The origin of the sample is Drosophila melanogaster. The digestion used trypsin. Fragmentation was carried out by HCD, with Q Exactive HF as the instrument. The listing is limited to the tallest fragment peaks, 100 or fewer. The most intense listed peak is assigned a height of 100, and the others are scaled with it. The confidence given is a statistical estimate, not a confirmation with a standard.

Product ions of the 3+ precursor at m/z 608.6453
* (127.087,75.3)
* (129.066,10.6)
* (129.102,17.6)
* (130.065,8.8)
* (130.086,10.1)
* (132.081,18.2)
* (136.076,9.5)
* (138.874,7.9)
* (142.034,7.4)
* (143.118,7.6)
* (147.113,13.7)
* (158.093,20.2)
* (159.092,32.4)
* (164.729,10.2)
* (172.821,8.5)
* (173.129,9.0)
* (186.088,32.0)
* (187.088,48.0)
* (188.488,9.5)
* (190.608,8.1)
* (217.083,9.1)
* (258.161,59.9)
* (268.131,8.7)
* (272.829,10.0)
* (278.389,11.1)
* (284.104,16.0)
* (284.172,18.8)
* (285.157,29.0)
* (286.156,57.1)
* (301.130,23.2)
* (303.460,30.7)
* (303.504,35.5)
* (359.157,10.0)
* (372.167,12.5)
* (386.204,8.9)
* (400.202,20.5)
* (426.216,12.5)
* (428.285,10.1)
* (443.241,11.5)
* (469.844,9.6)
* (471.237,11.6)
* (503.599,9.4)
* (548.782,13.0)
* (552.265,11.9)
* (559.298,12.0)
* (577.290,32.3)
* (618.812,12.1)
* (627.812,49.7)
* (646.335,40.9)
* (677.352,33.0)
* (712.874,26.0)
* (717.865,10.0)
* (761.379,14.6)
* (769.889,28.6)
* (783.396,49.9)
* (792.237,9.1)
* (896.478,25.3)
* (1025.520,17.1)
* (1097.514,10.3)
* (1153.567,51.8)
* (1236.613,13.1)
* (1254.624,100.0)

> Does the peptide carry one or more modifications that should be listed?
Nope.

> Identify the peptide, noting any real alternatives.
VWNAVTGAEIHSFQHK 0.99

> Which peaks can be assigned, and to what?
1254.624 y11, 258.161 a2, 286.156 b2, 1153.567 y10, 783.396 y6, 627.812 y11(2+), 646.335 y5, 677.352 y12(2+), 159.092 imm(W), 577.290 y10(2+), 186.088 internal-NA, 285.157 internal-NAV, 769.889 y14(2+), 712.874 y13(2+), 896.478 y7, 301.130 internal-WN, 400.202 b3, 158.093 internal-NA-CO, 284.172 y2, 129.102 y1-H2O, 1025.520 y8, 761.379 y14-NH3(2+), 147.113 y1, 1236.613 y11-H2O, 548.782 y9(2+), 372.167 internal-WNA, 618.812 y11-H2O(2+), 559.298 y4, 471.237 b4, 443.241 a4, 129.066 internal-GA, 130.086 y1-NH3, 359.157 internal-TGAE, 386.204 internal-NAVT

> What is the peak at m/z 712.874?
m/z 712.874 is due to y13(2+), that is, the last 13 residues (AVTGAEIHSFQHK), charge 2+.

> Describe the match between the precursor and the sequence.
The theoretical m/z is 608.6444, which gives an error of +1.4 ppm.

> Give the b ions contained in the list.
b2, b3 and b4.